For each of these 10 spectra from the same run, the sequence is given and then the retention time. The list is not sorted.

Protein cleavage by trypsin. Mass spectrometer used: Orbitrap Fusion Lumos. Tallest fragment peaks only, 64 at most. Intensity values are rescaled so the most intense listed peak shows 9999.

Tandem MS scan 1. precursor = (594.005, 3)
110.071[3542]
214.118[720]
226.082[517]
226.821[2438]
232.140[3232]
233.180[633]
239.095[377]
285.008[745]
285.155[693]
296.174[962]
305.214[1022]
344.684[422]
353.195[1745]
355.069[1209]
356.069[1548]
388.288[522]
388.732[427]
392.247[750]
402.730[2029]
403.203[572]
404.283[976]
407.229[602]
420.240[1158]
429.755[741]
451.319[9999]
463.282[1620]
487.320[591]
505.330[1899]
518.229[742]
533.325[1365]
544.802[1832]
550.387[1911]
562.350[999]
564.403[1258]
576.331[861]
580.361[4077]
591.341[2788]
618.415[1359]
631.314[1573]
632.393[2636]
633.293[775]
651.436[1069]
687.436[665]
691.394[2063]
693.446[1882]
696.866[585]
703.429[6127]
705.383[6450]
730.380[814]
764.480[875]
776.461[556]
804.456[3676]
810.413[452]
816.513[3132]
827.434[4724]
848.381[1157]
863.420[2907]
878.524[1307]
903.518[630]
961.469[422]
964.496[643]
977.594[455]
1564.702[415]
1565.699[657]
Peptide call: [TMTpro]-DLVAIHPVLN[Deamidated]GNGR
Est. probability: 95%
Fragment ions: 110.07 is imm. H; 232.14 is y2; 305.21 is cleaved tag; 392.25 is a1; 403.20 is y4; 420.24 is b1; 505.33 is a2; 518.23 is y5; 533.33 is b2; 631.31 is y6; 632.39 is b3; 703.43 is b4; 730.38 is y7; 810.41 is y8-NH3; 816.51 is b5; 827.43 is y8; 964.50 is y9
RT (min): 65.4

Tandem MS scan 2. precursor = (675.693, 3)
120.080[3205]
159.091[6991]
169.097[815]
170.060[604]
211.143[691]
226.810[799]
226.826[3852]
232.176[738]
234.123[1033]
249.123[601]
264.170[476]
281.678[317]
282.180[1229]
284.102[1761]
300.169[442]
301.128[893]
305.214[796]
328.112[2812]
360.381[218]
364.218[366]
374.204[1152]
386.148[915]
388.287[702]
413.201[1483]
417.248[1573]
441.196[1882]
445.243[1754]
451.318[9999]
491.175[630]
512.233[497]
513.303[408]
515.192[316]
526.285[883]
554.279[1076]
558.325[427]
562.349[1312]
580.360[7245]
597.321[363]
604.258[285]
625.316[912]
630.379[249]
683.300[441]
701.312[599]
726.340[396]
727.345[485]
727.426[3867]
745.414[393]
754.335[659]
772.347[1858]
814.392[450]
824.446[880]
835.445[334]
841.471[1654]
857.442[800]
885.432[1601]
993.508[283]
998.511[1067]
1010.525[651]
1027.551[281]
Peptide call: APLYPDDILWNFEK[TMTpro]
Est. probability: 99%
Fragment ions: 120.08 is imm. F; 159.09 is imm. W; 169.10 is b2; 211.14 is int PL; 264.17 is b3-H2O; 281.68 is y2-H2O++; 282.18 is b3; 300.17 is int LW; 301.13 is int WN; 305.21 is cleaved tag; 328.11 is int PDD; 364.22 is y3++; 374.20 is int PLY; 417.25 is a4; 441.20 is int PDDI; 445.24 is b4; 451.32 is y1; 491.18 is int YPDD; 554.28 is int PDDIL; 562.35 is y2-H2O; 580.36 is y2; 701.31 is int PLYPDD; 727.43 is y3; 754.34 is b7-H2O; 772.35 is b7; 824.45 is y4-NH3; 841.47 is y4; 857.44 is a8; 885.43 is b8; 998.51 is b9; 1010.53 is y5-NH3; 1027.55 is y5
RT (min): 88.4

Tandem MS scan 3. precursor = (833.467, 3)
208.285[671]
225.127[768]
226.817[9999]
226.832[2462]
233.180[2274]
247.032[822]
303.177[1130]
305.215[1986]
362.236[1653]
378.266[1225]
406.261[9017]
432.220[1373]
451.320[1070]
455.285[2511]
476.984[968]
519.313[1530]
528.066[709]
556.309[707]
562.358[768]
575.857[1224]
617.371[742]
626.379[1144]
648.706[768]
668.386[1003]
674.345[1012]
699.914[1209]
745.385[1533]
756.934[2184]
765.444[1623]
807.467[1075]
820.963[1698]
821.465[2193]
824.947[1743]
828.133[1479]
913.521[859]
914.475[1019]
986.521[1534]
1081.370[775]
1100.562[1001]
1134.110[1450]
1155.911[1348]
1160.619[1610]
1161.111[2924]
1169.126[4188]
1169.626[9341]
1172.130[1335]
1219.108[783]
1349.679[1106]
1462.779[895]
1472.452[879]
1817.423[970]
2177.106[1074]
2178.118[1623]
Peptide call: [TMTpro]-GK[TMTpro]N[Deamidated]QLTFNQIALEEAGR
Est. probability: 95%
Fragment ions: 303.18 is y3; 305.22 is cleaved tag; 362.24 is b1; 432.22 is y4; 455.29 is b3++; 519.31 is b4++; 575.86 is b5++; 617.37 is b6-H2O++; 626.38 is b6++; 674.35 is y6; 699.91 is b7++; 745.39 is y7; 756.93 is b8++; 820.96 is b9++; 821.47 is b9++ isotope; 986.52 is y9; 1100.56 is y10
RT (min): 68.8

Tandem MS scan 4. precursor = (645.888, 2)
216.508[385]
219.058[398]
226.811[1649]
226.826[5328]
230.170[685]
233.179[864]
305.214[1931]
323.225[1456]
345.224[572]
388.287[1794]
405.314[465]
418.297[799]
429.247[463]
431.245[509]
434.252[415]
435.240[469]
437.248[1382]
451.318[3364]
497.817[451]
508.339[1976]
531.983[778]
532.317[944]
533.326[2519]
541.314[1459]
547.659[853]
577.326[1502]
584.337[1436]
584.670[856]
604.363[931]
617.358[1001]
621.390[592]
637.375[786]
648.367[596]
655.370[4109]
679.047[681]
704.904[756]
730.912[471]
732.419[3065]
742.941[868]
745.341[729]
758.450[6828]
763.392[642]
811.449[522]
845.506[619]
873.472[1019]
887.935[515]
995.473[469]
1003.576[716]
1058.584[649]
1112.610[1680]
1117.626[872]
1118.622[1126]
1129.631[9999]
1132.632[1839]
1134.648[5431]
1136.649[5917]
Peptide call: [TMTpro]-LN[Deamidated]AQITGIR
Est. probability: 99%
Fragment ions: 305.21 is cleaved tag; 345.22 is y3; 418.30 is b1; 429.25 is y4-NH3; 437.25 is y8++; 533.33 is b2; 604.36 is b3; 637.38 is p-NH3++; 732.42 is b4; 758.45 is y7; 845.51 is b5; 873.47 is y8; 1003.58 is b7
RT (min): 62.2

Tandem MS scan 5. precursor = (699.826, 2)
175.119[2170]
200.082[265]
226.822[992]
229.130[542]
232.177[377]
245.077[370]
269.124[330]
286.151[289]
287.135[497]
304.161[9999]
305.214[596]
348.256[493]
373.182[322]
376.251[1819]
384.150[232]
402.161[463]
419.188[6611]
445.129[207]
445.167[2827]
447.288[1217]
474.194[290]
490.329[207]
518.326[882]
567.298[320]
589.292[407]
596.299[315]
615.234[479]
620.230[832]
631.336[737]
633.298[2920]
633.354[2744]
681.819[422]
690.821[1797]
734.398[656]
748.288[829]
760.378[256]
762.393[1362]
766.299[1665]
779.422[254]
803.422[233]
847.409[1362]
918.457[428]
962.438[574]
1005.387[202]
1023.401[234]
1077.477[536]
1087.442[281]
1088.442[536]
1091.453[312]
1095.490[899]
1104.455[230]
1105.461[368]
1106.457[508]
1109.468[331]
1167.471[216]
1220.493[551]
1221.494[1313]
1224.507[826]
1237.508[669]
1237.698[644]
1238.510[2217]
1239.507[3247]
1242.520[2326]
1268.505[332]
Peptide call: [TMTpro]-AAADEW[Dioxidation]DER
Est. probability: 90%
Fragment ions: 175.12 is y1; 245.08 is int DE; 286.15 is y2-H2O; 287.14 is y2-NH3; 304.16 is y2; 305.21 is cleaved tag; 348.26 is a1; 376.25 is b1; 402.16 is y3-NH3; 419.19 is y3; 447.29 is b2; 490.33 is a3; 518.33 is b3; 620.23 is y4-NH3; 633.35 is b4; 690.82 is p-H2O++; 734.40 is a5; 748.29 is y5-H2O; 762.39 is b5; 766.30 is y5; 1005.39 is y8-H2O; 1023.40 is y8; 1077.48 is b7-H2O; 1095.49 is b7
RT (min): 44.8

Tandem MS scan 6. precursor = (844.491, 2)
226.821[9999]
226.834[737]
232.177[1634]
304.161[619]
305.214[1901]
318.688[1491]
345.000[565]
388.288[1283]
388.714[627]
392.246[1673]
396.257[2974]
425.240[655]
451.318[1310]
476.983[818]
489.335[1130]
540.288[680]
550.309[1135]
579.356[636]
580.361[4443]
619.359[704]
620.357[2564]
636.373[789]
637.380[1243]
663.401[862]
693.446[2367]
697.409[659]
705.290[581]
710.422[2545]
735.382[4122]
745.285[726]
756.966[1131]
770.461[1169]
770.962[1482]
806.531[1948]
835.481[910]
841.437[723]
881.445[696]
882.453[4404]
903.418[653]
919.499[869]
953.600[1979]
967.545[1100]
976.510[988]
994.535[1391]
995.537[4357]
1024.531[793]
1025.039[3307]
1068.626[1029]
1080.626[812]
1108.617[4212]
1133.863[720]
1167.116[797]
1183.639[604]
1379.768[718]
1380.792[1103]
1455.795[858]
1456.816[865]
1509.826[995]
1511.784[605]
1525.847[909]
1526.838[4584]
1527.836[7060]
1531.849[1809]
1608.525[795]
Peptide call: [TMTpro]-SLDDFLIK[TMTpro]Q[Deamidated]
Est. probability: 99%
Fragment ions: 305.21 is cleaved tag; 392.25 is b1; 580.36 is y2; 620.36 is b3; 693.45 is y3; 735.38 is b4; 770.96 is b8++; 806.53 is y4; 835.48 is p-H2O++; 882.45 is b5; 953.60 is y5; 967.55 is a6; 995.54 is b6; 1068.63 is y6; 1080.63 is a7; 1108.62 is b7
RT (min): 83.4

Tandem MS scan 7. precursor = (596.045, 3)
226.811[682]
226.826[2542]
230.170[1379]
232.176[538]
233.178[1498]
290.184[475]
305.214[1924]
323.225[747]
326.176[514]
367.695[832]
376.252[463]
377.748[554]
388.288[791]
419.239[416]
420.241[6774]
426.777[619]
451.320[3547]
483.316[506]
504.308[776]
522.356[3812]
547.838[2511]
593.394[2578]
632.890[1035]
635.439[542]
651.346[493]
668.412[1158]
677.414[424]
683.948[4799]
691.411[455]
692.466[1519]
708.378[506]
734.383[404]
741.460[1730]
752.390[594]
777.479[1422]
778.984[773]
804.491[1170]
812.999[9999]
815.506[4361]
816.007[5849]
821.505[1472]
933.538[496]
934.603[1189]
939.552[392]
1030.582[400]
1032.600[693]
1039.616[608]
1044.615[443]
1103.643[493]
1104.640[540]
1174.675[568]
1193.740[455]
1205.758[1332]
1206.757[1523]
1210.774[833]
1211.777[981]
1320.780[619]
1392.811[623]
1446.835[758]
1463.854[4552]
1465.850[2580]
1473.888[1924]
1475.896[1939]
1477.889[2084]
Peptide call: [TMTpro]-N[Deamidated]K[TMTpro]LEVAAK[TMTpro]
Est. probability: 99%
Fragment ions: 305.21 is cleaved tag; 420.24 is b1; 426.78 is b2++; 451.32 is y1; 483.32 is b3++; 522.36 is y2; 547.84 is b4++; 593.39 is y3; 632.89 is b6++; 668.41 is b7++; 683.95 is y7++; 692.47 is y4; 821.51 is y5; 1193.74 is b5
RT (min): 54.2

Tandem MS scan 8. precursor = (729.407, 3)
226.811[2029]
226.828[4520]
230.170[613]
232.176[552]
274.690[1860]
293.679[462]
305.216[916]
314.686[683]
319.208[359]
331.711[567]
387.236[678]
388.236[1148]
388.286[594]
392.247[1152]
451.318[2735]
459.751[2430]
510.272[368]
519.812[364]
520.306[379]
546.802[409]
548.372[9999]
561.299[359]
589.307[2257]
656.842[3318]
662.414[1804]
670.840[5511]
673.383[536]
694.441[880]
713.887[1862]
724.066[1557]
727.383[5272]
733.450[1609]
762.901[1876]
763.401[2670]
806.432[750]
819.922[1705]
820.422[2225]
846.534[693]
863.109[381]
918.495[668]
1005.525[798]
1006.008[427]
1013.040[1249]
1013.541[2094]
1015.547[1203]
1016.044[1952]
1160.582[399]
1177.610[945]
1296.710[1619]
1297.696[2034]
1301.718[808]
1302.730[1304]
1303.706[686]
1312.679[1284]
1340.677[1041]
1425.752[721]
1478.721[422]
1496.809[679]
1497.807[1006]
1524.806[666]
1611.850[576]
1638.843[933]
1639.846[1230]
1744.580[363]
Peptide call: [TMTpro]-SRPTGDTTGYLANPK[TMTpro]
Est. probability: 98%
Fragment ions: 274.69 is y2++; 305.22 is cleaved tag; 331.71 is y3++; 392.25 is b1; 451.32 is y1; 459.75 is b6++; 510.27 is b7++; 548.37 is y2; 589.31 is b9++; 662.41 is y3; 670.84 is b10++; 727.38 is b11++; 733.45 is y4; 762.90 is b12++; 763.40 is b12++ isotope; 819.92 is b13++; 820.42 is b13++ isotope; 846.53 is y5; 918.50 is b6; 1160.58 is b9-NH3; 1177.61 is b9; 1312.68 is a10; 1340.68 is b10; 1496.81 is a12; 1497.81 is a12 isotope; 1524.81 is b12; 1638.84 is b13; 1639.85 is b13 isotope
RT (min): 47.6

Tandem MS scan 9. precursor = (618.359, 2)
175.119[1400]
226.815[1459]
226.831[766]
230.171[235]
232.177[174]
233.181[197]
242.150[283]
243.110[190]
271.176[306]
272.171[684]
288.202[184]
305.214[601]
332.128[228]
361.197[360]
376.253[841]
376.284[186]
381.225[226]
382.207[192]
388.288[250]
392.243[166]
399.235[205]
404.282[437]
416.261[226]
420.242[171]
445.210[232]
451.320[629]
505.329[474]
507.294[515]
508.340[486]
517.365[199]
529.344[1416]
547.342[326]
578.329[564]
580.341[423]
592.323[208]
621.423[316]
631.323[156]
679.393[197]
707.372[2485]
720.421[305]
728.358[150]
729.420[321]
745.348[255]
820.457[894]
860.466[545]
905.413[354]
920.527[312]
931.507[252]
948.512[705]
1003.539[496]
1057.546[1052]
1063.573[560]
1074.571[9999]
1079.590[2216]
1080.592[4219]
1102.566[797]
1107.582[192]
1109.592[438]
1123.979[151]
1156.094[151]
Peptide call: [TMTpro]-AMAELQIR
Est. probability: 99%
Fragment ions: 175.12 is y1; 271.18 is y2-NH3; 288.20 is y2; 305.21 is cleaved tag; 332.13 is int MAE; 376.25 is b1; 399.24 is y3-NH3; 416.26 is y3; 445.21 is int MAEL; 507.29 is b2; 529.34 is y4; 578.33 is b3; 707.37 is b4; 729.42 is y6; 820.46 is b5; 860.47 is y7; 948.51 is b6
RT (min): 61.9

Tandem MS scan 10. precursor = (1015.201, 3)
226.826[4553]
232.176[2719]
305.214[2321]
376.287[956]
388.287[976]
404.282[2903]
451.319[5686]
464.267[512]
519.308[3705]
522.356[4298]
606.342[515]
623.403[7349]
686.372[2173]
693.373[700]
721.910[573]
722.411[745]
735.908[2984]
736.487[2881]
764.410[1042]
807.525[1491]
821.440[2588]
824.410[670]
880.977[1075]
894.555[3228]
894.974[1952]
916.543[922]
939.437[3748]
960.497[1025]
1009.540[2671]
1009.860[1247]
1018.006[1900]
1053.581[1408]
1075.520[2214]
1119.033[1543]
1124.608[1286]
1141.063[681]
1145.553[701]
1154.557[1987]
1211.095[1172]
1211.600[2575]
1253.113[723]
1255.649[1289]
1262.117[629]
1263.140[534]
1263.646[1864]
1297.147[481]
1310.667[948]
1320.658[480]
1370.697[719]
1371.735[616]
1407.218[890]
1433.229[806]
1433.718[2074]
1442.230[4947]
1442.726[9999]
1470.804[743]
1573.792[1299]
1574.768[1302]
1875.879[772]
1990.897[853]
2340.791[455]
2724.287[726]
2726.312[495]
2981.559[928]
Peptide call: [TMTpro]-VDSSMN[Deamidated]K[TMTpro]VGNFMDDSAITAK[TMTpro]
Est. probability: 99%
Fragment ions: 305.21 is cleaved tag; 376.29 is a1; 404.28 is b1; 451.32 is y1; 519.31 is b2; 522.36 is y2; 606.34 is b3; 623.40 is y3; 686.37 is b7++; 693.37 is b4; 735.91 is b8++; 736.49 is y4; 807.53 is y5; 821.44 is b10++; 824.41 is b5; 894.56 is y6; 894.97 is b11++; 939.44 is b6; 960.50 is b12++; 1018.01 is b13++; 1075.52 is b14++; 1119.03 is b15++; 1124.61 is y8; 1145.55 is b16-H2O++; 1154.56 is b16++; 1211.10 is b17++; 1211.60 is b17++ isotope; 1253.11 is b18-NH3++; 1255.65 is y9; 1263.14 is y18++; 1297.15 is b19++; 1320.66 is y19++; 1371.74 is b7; 1470.80 is b8; 1573.79 is y12
RT (min): 78.2